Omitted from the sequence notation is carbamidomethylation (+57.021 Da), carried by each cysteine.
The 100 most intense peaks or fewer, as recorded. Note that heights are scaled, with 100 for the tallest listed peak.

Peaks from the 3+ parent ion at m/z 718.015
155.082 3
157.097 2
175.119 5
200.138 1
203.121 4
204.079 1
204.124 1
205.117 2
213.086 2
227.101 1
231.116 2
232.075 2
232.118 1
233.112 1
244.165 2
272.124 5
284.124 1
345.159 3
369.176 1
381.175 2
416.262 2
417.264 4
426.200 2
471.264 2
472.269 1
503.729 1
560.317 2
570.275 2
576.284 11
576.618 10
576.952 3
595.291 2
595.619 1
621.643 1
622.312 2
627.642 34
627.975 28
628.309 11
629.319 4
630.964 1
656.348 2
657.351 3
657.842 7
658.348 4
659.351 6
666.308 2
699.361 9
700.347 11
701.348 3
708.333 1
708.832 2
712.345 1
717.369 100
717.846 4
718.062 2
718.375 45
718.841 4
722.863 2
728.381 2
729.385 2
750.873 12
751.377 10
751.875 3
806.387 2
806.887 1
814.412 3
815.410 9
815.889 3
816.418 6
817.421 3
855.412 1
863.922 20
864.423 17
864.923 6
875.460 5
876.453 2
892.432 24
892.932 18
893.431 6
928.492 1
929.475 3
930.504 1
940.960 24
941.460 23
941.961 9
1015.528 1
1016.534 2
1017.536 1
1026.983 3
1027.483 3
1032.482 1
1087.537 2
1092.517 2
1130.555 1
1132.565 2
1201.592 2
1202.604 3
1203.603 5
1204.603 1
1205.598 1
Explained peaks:
175.119 → y1 +R
560.317 → y5
875.460 → y8 +SEV
1087.537 → y10 +PD
657.842 → y12^2+ +AR
750.873 → y14^2+ +GE
863.922 → y16^2+ +PE
892.432 → y17^2+ +G
940.960 → y18^2+ +P
627.642 → y18^3+
1026.983 → y20^2+ +GD
157.097 → b2 +VG
272.124 → b3 +D
369.176 → b4 +P
426.200 → b5 +G
806.387 → y15-18^2+
855.412 → y16-17^2+
712.345 → precursor-17^3+
155.082 → int PG
213.086 → int DP
227.101 → int PE
284.124 → int GPE
381.175 → int PGPE
627.975 → y18^3+ isotope
628.309 → y18^3+ 2nd isotope
658.348 → y12^2+ isotope
751.377 → y14^2+ isotope
751.875 → y14^2+ 2nd isotope
806.887 → y15-18^2+ isotope
864.423 → y16^2+ isotope
864.923 → y16^2+ 2nd isotope
892.932 → y17^2+ isotope
893.431 → y17^2+ 2nd isotope
941.460 → y18^2+ isotope
941.961 → y18^2+ 2nd isotope
1027.483 → y20^2+ isotope
Candidate: VGDPGPEGEARPDSEVSLQGR, firm, 99%
Chemical formula: C88H142N28O35 | Monoisotopic mass: 2151.0192 Da | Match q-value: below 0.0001 | Organism: Frankia alni | Measured neutral mass: 2151.023 Da | Residues whose order the peaks leave open: P6-E7, G8-E9, A10-R11, P12-D13, S14-V16, S17-G20

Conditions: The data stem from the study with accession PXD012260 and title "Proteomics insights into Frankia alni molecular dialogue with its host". The biological material was derived from Frankia alni ACN14a. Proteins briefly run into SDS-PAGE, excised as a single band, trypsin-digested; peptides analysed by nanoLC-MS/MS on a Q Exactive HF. The sample: strain: ACN14a. Digestion protease: trypsin.